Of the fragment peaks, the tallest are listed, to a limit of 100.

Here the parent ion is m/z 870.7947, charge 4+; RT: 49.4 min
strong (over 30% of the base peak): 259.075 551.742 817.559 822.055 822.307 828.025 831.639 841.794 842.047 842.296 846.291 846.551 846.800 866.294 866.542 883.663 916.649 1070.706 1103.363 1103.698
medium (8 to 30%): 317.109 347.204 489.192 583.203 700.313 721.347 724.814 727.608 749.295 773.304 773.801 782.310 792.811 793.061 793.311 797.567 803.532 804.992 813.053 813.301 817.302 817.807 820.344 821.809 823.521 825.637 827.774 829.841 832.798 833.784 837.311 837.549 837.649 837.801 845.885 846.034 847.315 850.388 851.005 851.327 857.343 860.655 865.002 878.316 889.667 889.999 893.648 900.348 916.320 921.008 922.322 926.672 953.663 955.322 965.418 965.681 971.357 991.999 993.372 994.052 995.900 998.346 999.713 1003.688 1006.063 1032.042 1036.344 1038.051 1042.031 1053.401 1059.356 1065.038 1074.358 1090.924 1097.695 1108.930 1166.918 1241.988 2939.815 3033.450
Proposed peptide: TASNDES[+79.9663]SS[+79.9663]FDGHDEEDS[+79.9663]VEHDESTADTAR
Certainty: very low
Not ruled out: TASNDES[+79.9663]S[+79.9663]SFDGHDEEDS[+79.9663]VEHDESTADTAR (very low); TASNDESS[+79.9663]S[+79.9663]FDGHDEEDS[+79.9663]VEHDESTADTAR (very low)
Too few site-determining ions to place the modification firmly.
Fragment matches for the first candidate: y28(3+) 13C 1103.698 | prec-NH3(4+) 866.542 | prec-H2O(4+) 866.294 | y28(4+) 13C 828.025 | prec-H3PO4(4+) 846.291 | y28(3+) 1103.363 | y10(2+) 551.742 | y8 850.388 | y3 347.204 | y9 965.418 | y26(3+) 1036.344 | y17(2+) 993.372 | y28(4+) 827.774 | y13(2+) 749.295 | y27(3+) 1074.358 | y7 721.347 | y13-H3PO4(2+) 700.313 | b5 489.192

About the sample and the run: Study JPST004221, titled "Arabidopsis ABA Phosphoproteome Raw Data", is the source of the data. Sample origin: Arabidopsis thaliana. Sample details: strain: Col-0; genotype: wild type; material: root; treatment: abscisic acid (ABA); dose: 50 µM; time: 0 min; extract: phosphopeptide enrichment (HAMMOC). The digestion used trypsin. Measured on Q Exactive (HCD).